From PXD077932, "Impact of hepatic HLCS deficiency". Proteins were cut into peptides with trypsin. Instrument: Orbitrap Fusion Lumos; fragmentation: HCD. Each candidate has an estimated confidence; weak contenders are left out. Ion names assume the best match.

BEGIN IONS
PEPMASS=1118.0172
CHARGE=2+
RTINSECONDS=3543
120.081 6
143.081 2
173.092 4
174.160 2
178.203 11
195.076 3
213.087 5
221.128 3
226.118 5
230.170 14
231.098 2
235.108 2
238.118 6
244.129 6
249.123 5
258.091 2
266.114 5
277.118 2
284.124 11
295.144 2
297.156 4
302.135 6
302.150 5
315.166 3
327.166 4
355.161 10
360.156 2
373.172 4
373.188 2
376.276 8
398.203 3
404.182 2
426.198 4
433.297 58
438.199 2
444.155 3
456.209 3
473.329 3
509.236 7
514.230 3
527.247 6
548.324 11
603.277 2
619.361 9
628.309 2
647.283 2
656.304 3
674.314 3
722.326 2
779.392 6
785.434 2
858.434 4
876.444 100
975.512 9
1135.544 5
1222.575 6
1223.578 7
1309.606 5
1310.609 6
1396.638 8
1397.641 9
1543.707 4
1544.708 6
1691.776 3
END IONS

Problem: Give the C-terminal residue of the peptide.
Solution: Lysine [K].

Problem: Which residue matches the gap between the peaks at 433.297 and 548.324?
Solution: The observed gap, 115.027, agrees with the residue mass of aspartate (D), 115.027.

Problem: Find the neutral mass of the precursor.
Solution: It comes to 2234.020 Da, via (m/z − 1.00728) × 2.

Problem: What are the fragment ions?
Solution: 376.276 (y1) | 433.297 (y2) | 548.324 (y3) | 619.361 (y4) | 779.392 (y5) | 876.444 (y6) | 975.512 (y7) | 1135.544 (y8) | 1222.575 (y9) | 1309.606 (y10) | 1396.638 (y11) | 1543.707 (y12) | 231.098 (b2) | 302.135 (b3) | 373.172 (b4) | 858.434 (y6-H2O) | 603.277 (y9-NH3++) | 213.087 (b2-H2O) | 284.124 (b3-H2O) | 355.161 (b4-H2O) | 426.198 (b5-H2O) | 527.247 (b6-H2O) | 674.314 (b7-H2O) | 143.081 (internal AA) | 173.092 (internal TA) | 221.128 (internal TF-CO) | 226.118 (internal TAA-H2O) | 235.108 (internal FS) | 244.129 (internal TAA) | 249.123 (internal TF) | 258.091 (internal PC(cam)) | 295.144 (internal FF) | 315.166 (internal TAAA) | 444.155 (internal PC(cam)AD) | 120.081 (imm. F) | 230.170 (whole tag) | 1223.578 (y9 13C) | 1310.609 (y10 13C) | 1397.641 (y11 13C) | 1544.708 (y12 13C)

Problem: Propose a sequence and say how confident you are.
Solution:
1) ETAAATFFSSSC(cam)VPC(cam)ADGK(tmt) (99%)

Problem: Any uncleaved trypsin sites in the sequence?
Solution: No missed sites.

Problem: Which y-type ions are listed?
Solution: y1, y2, y3, y4, y5, y6, y7, y8, y9, y10, y11 and y12.

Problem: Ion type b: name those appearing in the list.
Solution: b2, b3 and b4.

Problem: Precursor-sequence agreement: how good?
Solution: Error in ppm: +0.5 (calculated m/z 1118.0166).